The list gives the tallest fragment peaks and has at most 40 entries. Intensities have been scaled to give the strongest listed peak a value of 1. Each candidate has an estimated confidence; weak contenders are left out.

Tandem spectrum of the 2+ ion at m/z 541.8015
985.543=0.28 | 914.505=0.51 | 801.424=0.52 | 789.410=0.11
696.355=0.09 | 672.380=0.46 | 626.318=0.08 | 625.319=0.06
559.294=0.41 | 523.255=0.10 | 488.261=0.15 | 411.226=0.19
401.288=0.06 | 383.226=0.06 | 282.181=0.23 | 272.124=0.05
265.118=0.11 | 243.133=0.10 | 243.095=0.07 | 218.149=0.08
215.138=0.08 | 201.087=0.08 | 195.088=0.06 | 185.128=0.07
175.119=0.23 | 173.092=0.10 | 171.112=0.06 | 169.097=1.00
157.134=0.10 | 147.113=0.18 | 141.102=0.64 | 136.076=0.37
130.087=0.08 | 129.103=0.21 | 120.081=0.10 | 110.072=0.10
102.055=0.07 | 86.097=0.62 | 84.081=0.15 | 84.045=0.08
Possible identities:
* PALELANAQR (very high, 99%)
Modified residues: none
Elemental formula: C46H79N15O15
Intensity explained: 71%
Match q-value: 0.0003
Explained peaks:
985.543=0.28 <y9> | 914.505=0.51 <y8> | 801.424=0.52 <y7> | 789.410=0.11 <unknown>
696.355=0.09 <unknown> | 672.380=0.46 <y6> | 626.318=0.08 <unknown> | 625.319=0.06 <unknown>
559.294=0.41 <y5> | 523.255=0.10 <unknown> | 488.261=0.15 <y4> | 411.226=0.19 <b4>
401.288=0.06 <unknown> | 383.226=0.06 <unknown> | 282.181=0.23 <b3> | 272.124=0.05 <unknown>
265.118=0.11 <unknown> | 243.133=0.10 <int LE> | 243.095=0.07 <unknown> | 218.149=0.08 <unknown>
215.138=0.08 <int LE-CO> | 201.087=0.08 <unknown> | 195.088=0.06 <unknown> | 185.128=0.07 <int AL>
175.119=0.23 <y1> | 173.092=0.10 <unknown> | 171.112=0.06 <unknown> | 169.097=1.00 <b2>
157.134=0.10 <int AL-CO> | 147.113=0.18 <unknown> | 141.102=0.64 <a2> | 136.076=0.37 <unknown>
130.087=0.08 <unknown> | 129.103=0.21 <unknown> | 120.081=0.10 <unknown> | 110.072=0.10 <unknown>
102.055=0.07 <imm. E> | 86.097=0.62 <imm. L/I> | 84.081=0.15 <unknown> | 84.045=0.08 <imm. E-H2O>

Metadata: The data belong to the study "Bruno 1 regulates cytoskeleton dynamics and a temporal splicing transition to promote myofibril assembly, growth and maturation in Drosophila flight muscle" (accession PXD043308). Taxon: Drosophila melanogaster. Proteins were proteolysed with trypsin. The fragmentation method was HCD, and the measurements were made on Q Exactive HF.